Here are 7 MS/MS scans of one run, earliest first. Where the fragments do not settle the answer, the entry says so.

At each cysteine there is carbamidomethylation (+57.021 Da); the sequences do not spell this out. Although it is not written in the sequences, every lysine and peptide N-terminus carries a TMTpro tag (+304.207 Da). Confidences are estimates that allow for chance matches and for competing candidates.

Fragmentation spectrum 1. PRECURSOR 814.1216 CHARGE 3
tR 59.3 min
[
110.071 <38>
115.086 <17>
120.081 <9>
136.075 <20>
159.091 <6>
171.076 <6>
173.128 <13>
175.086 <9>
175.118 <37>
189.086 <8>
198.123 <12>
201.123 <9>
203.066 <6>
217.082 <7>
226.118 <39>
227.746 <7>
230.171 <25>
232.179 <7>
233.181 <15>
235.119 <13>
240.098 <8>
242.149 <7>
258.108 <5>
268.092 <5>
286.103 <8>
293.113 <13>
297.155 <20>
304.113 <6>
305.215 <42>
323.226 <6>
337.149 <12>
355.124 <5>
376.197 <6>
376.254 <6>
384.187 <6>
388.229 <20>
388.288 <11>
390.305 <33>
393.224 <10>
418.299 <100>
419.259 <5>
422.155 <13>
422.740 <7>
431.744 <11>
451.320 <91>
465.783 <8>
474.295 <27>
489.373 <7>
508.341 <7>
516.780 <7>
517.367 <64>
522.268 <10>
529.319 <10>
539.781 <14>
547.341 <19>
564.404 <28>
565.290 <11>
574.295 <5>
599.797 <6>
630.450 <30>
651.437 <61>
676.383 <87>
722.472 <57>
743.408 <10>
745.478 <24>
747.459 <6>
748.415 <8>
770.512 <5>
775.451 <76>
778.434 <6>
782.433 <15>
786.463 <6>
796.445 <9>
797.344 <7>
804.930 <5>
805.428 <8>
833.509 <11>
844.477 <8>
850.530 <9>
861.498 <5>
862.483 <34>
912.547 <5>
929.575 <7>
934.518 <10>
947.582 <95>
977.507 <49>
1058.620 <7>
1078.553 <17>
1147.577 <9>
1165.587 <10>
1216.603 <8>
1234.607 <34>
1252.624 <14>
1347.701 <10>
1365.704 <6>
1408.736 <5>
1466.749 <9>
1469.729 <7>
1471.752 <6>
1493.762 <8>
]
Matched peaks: 451.32 (y1); 564.40 (y2); 651.44 (y3); 722.47 (y4); 850.53 (y5); 947.58 (y6); 474.30 (y6++); 418.30 (b1); 547.34 (b2); 676.38 (b3); 775.45 (b4); 862.48 (b5); 977.51 (b6); 1078.55 (b7); 1165.59 (b8); 1252.62 (b9); 1365.70 (b10); 1493.76 (b11); 833.51 (y5-NH3); 929.58 (y6-H2O); 465.78 (y6-NH3++); 1058.62 (y7-NH3); 529.32 (y7-H2O++); 844.48 (b5-H2O); 1147.58 (b8-H2O); 1234.61 (b9-H2O); 1347.70 (b10-H2O); 390.31 (a1); 747.46 (a4); 171.08 (int TS-H2O); 173.13 (int SL-CO); 189.09 (int TS); 198.12 (int QP-CO); 201.12 (int SL); 203.07 (int SD); 217.08 (int DT); 226.12 (int QP); 242.15 (int LQ); 286.10 (int SDT-H2O); 297.16 (int PQA); 304.11 (int SDT); 384.19 (int PQAS); 305.22 (cleaved tag)
Peptide matches:
- IEEVSDTSSLQPQASLK | 0.99
Bond coverage: 16 of 16 | Precursor neutral mass: 2439.343 Da

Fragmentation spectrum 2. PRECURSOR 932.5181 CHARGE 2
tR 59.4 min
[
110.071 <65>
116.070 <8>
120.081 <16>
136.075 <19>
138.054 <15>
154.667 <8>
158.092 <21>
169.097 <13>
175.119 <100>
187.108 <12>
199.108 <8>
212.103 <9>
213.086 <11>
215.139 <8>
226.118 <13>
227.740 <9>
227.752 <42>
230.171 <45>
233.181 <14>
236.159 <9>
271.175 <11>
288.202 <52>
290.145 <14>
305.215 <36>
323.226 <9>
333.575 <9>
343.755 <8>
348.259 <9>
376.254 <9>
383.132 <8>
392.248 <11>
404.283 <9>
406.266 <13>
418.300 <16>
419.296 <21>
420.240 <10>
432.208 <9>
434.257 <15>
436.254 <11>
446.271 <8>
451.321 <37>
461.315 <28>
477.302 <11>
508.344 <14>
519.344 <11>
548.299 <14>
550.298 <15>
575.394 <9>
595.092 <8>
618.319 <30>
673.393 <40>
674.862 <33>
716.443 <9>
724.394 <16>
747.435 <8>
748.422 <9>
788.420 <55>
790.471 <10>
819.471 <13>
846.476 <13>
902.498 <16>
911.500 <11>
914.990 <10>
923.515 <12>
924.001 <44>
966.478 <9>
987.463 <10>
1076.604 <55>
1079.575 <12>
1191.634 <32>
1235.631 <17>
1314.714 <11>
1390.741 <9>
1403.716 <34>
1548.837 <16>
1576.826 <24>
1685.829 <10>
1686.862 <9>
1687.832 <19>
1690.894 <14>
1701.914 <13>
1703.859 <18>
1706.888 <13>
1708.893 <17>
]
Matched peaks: 175.12 (y1); 288.20 (y2); 1076.60 (y9); 1191.63 (y10); 1403.72 (y12); 461.32 (b1); 673.39 (b3); 788.42 (b4); 1235.63 (b8); 618.32 (b8++); 674.86 (b9++); 724.39 (b10++); 1576.83 (b11); 158.09 (y1-NH3); 271.18 (y2-NH3); 1548.84 (a11); 923.52 (parent-H2O++); 924.00 (parent-NH3++); 120.08 (imm F); 305.22 (cleaved tag)
Peptide matches:
- RPDDTAFQIVELR | 0.99
Bond coverage: 8 of 12 | Precursor neutral mass: 1863.022 Da

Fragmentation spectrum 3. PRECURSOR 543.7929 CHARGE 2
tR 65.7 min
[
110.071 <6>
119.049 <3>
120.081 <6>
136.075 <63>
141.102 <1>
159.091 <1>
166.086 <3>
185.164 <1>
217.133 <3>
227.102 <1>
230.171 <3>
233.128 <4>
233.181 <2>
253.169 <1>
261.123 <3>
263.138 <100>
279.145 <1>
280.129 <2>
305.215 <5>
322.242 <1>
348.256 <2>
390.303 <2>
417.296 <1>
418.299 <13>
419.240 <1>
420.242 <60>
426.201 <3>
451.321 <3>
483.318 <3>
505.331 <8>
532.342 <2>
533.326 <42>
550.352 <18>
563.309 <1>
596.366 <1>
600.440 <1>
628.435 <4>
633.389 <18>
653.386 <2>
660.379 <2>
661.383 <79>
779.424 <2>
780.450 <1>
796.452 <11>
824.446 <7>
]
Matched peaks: 166.09 (y1); 263.14 (y2); 426.20 (y3); 661.38 (b4); 824.45 (b5); 633.39 (a4); 796.45 (a5); 233.13 (int YP-CO); 261.12 (int YP); 120.08 (imm F); 136.08 (imm Y); 305.22 (cleaved tag)
Peptide matches:
- EGIGYPF | 0.60
- other | 0.40
Precursor neutral mass: 1085.571 Da

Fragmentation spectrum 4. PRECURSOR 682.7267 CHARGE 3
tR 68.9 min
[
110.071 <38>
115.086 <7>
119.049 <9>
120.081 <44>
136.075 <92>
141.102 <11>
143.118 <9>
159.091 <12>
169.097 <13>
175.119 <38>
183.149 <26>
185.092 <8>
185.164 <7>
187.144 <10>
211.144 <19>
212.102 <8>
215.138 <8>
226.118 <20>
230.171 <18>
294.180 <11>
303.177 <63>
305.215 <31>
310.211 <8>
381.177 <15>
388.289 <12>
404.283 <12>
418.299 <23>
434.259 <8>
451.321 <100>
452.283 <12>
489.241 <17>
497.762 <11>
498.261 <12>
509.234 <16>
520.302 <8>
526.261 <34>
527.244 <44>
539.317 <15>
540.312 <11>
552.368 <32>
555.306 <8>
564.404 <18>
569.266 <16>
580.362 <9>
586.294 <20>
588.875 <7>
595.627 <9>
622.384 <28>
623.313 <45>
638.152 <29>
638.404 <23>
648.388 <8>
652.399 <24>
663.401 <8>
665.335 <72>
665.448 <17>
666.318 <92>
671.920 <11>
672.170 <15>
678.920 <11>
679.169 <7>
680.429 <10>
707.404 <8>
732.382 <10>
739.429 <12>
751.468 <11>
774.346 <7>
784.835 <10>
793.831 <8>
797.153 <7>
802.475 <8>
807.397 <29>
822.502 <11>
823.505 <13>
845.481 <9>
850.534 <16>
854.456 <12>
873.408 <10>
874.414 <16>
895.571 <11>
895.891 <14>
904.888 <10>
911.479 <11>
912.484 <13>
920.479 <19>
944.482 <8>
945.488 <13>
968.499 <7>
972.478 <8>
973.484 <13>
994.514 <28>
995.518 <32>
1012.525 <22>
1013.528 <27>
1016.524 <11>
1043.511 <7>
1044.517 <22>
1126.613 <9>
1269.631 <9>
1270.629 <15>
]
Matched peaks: 451.32 (y1); 552.37 (y2); 680.43 (y3); 751.47 (y4); 822.50 (y5); 452.28 (b1); 539.32 (b2); 652.40 (b3); 739.43 (b4); 854.46 (b5); 911.48 (b6); 1012.53 (b7); 663.40 (y3-NH3); 994.51 (b7-H2O); 120.08 (imm F); 305.22 (cleaved tag); 995.52 (b7-H2O isotope); 1013.53 (b7 isotope)
Peptide matches:
- FSLSDGTLVAAQTK | 0.99
Bond coverage: 12 of 13 | Precursor neutral mass: 2045.158 Da

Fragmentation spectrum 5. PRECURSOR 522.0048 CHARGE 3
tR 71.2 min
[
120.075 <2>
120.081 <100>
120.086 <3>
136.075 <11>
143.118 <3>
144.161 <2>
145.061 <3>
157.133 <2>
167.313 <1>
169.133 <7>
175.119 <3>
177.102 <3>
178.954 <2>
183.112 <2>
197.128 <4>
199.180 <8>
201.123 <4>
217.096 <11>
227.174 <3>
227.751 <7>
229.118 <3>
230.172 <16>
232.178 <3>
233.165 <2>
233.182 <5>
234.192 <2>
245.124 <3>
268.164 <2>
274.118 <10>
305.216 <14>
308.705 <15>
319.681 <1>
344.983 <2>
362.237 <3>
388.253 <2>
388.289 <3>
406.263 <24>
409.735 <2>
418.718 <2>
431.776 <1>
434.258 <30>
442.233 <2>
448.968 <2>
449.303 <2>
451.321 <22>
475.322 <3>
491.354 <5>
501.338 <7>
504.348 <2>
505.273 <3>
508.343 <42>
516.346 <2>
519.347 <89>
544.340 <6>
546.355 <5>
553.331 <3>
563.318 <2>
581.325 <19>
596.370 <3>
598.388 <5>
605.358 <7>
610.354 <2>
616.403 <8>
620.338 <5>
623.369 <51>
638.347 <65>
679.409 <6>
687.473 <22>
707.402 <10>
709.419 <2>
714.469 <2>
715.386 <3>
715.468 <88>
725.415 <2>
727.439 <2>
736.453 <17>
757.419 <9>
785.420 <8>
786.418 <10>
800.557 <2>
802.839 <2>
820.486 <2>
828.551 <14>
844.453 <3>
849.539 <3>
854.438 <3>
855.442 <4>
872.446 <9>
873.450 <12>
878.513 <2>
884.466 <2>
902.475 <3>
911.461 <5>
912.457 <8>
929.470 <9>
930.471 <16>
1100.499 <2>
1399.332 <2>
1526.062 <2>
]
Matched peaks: 451.32 (y1); 508.34 (y2); 623.37 (y3); 736.45 (y4); 849.54 (y5); 406.26 (b1); 519.35 (b2); 616.40 (b3); 715.47 (b4); 828.55 (b5); 605.36 (y3-H2O); 501.34 (b2-H2O); 598.39 (b3-H2O); 491.35 (a2); 687.47 (a4); 800.56 (a5); 305.22 (cleaved tag)
Peptide matches:
- TIPVILDGK | 0.99
Bond coverage: 8 of 8 | Precursor neutral mass: 1562.993 Da

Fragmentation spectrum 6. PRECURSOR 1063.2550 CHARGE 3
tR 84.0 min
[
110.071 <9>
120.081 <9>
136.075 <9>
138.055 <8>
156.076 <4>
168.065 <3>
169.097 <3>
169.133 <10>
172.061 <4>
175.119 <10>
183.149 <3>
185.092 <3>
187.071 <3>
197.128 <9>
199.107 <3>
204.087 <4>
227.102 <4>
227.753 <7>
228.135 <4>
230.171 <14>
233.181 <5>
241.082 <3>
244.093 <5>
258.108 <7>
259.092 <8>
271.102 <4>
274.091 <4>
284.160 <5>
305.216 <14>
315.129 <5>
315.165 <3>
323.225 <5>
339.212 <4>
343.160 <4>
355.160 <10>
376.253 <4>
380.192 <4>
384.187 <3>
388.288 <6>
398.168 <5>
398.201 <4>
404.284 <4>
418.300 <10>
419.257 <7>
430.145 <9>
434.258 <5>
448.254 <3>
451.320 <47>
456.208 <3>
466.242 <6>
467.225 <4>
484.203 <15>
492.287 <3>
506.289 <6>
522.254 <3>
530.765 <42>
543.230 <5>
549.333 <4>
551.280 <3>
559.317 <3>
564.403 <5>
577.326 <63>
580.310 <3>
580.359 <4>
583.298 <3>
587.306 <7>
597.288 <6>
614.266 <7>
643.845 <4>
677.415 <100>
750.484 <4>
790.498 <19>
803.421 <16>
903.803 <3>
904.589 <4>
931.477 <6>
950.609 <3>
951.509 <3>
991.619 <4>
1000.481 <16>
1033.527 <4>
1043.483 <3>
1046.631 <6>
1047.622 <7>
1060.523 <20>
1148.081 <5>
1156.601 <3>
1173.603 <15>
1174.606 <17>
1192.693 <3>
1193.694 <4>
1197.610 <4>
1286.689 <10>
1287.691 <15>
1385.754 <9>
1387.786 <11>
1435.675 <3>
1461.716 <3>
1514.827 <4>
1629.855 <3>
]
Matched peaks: 451.32 (y1); 580.36 (y2); 677.42 (y3); 339.21 (y3++); 790.50 (y4); 419.26 (b1); 506.29 (b2); 577.33 (b3); 803.42 (b5); 931.48 (b6); 1060.52 (b7); 1173.60 (b8); 1286.69 (b9); 1385.75 (b10); 559.32 (b3-H2O); 549.33 (a3); 169.10 (int AP); 169.13 (int PV-CO); 187.07 (int DA); 197.13 (int PV); 199.11 (int TP); 227.10 (int PE); 228.14 (int VQ); 244.09 (int QD); 258.11 (int EQ); 284.16 (int PVS); 315.13 (int QDA); 315.17 (int NSL); 343.16 (int VQD); 355.16 (int PEQ); 398.20 (int PVSN); 484.20 (int PEQE); 597.29 (int PEQEL); 305.22 (cleaved tag); 1174.61 (b8 isotope); 1287.69 (b9 isotope)
Peptide matches:
- NSAPEQELLVQDATPVSNSLLPEK | 0.90
Bond coverage: 13 of 23 | Precursor neutral mass: 3186.743 Da

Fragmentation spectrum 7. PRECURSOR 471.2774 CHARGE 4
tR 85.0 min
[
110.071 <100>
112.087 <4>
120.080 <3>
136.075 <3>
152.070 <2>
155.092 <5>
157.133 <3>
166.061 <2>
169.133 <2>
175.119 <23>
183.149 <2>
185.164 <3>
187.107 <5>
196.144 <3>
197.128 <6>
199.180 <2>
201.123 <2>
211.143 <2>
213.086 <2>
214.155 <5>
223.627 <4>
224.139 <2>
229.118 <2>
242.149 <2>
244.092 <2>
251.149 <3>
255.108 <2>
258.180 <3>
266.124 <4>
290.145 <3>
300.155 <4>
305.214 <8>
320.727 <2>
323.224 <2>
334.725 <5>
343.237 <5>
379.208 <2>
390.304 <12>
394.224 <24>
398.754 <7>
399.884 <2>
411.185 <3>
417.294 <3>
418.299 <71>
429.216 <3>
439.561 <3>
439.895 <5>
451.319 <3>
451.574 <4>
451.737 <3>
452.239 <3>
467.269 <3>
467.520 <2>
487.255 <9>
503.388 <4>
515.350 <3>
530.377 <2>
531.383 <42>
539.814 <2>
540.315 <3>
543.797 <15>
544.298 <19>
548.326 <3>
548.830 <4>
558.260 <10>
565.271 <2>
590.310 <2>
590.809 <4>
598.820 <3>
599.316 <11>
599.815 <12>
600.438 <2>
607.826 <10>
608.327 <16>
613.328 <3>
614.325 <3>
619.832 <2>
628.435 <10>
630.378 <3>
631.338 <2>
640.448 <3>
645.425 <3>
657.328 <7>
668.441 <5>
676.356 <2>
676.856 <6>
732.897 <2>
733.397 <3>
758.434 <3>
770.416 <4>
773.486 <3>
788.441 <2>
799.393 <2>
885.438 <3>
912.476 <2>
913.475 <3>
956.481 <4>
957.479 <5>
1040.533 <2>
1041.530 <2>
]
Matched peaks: 175.12 (y1); 290.15 (y2); 223.63 (y3++); 394.22 (y6++); 451.74 (y7++); 487.26 (y8++); 543.80 (y9++); 607.83 (y10++); 676.36 (y11++); 732.90 (y12++); 418.30 (b1); 531.38 (b2); 668.44 (b3); 334.73 (b3++); 398.75 (b4++); 548.33 (b7++); 429.22 (y3-NH3); 558.26 (y4-NH3); 657.33 (y5-NH3); 770.42 (y6-NH3); 885.44 (y7-NH3); 956.48 (y8-NH3); 598.82 (y10-H2O++); 599.32 (y10-NH3++); 539.81 (b7-NH3++); 390.30 (a1); 503.39 (a2); 640.45 (a3); 201.12 (int DL-CO); 214.16 (int QL-CO); 229.12 (int DL); 242.15 (int QL); 251.15 (int LH); 266.12 (int HQ); 300.16 (int LAD); 379.21 (int LHQ); 110.07 (imm H); 112.09 (imm R-NH3); 305.21 (cleaved tag); 540.32 (b7-NH3++ isotope); 544.30 (y9++ isotope); 548.83 (b7++ isotope); 599.82 (y10-NH3++ isotope)
Peptide matches:
- LLHQLADLVERDR | 0.99
Bond coverage: 10 of 12 | Precursor neutral mass: 1881.080 Da

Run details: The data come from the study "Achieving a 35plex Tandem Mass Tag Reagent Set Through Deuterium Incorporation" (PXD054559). The material is from Homo sapiens. Sample details: material: cells. Peptides were produced with trypsin as the protease. Tandem mass spectra were obtained by HCD.